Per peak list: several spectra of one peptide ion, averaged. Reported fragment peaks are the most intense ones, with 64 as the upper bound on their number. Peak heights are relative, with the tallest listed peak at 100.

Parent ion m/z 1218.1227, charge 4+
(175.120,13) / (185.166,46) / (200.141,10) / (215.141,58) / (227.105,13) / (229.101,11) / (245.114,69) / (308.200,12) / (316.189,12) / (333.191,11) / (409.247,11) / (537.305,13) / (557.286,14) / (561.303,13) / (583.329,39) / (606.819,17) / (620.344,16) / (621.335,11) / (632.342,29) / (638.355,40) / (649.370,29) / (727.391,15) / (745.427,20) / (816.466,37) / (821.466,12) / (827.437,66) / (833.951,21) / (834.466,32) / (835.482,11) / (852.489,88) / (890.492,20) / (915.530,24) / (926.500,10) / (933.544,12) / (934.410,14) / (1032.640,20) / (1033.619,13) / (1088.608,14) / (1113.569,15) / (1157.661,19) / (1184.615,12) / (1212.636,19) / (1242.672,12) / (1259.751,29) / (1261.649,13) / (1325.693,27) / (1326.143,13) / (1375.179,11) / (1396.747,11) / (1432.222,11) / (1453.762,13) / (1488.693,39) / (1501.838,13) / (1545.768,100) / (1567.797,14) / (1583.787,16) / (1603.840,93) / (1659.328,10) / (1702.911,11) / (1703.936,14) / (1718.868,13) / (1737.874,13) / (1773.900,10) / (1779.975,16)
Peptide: IVVDKEHYEVIAGVNIPMLVETLMARDDDPSFDELVALAVETGR
Confidence: high
Formula: C215H346N54O70S2
Calculated mass: 4868.4616 Da
Assignments: 175.120 -> y1 | 185.166 -> a2 | 215.141 -> internal TL | 229.101 -> internal PM | 333.191 -> y3 | 409.247 -> b4-H2O | 557.286 -> b9²⁺ | 561.303 -> y5 | 606.819 -> b10²⁺ | 632.342 -> y6 | 727.391 -> b13²⁺ | 745.427 -> y7 | 816.466 -> y8 | 821.466 -> b7 | 833.951 -> b15²⁺ | 834.466 -> b15²⁺+i | 890.492 -> b16²⁺ | 915.530 -> y9 | 1113.569 -> b9 | 1157.661 -> y11 | 1212.636 -> b10 | 1375.179 -> y25²⁺ | 1396.747 -> b12 | 1453.762 -> b13 | 1545.768 -> y28²⁺ | 1567.797 -> b28-NH3²⁺ | 1603.840 -> y15 | 1659.328 -> y30²⁺ | 1718.868 -> y16 | 1779.975 -> b16

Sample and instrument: Organism: Escherichia coli. The method of fragmentation was HCD.